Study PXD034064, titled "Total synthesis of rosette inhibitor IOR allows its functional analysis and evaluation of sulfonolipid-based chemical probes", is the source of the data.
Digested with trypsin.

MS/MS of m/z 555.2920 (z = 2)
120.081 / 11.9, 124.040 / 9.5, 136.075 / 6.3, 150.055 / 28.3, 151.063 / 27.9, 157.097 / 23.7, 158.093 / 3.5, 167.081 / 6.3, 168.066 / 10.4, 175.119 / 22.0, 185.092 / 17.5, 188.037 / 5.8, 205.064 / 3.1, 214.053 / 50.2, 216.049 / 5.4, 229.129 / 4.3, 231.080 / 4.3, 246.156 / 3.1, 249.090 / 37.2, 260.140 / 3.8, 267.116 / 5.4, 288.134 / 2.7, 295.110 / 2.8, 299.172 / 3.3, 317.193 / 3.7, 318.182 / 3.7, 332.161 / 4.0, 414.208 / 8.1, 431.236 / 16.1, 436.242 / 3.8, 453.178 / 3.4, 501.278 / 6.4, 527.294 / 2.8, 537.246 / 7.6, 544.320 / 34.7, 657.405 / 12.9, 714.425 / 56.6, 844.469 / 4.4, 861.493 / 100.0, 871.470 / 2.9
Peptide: TM(+15.99)FGIINAAR
Confidence in the match: firm, 99%
Other contenders: none found
Mods: oxidation on M2 | Formula: C48H80N14O14S | Monoisotopic mass: 1108.5699 Da | Explained intensity: 65% | Backbone bonds with an ion: 8 of 9 | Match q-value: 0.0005 | Source protein: Phosphoenolpyruvate carboxylase (ppc, A0A918Q298) | Taxon: Echinicola pacifica | Neutral mass: 1108.569 Da | Order not fixed by the main ion series: T1-M2
What each peak is: Imm-F (120.081), y1-NH3 (158.093), y1 (175.119), b2-CH4SO (185.092), y2-NH3 (229.129), b2-H2O (231.080), y2 (246.156), b2 (249.090), internal-M(+15.99)F-CO (267.116), internal-M(+15.99)F (295.110), internal-INA (299.172), y3 (317.193), internal-FGI (318.182), b3-CH4SO (332.161), y4-NH3 (414.208), y4 (431.236), b4 (453.178), y5-NH3 (527.294), y5 (544.320), y6 (657.405), y7 (714.425), y8-NH3 (844.469), y8 (861.493), b9-CH4SO (871.470)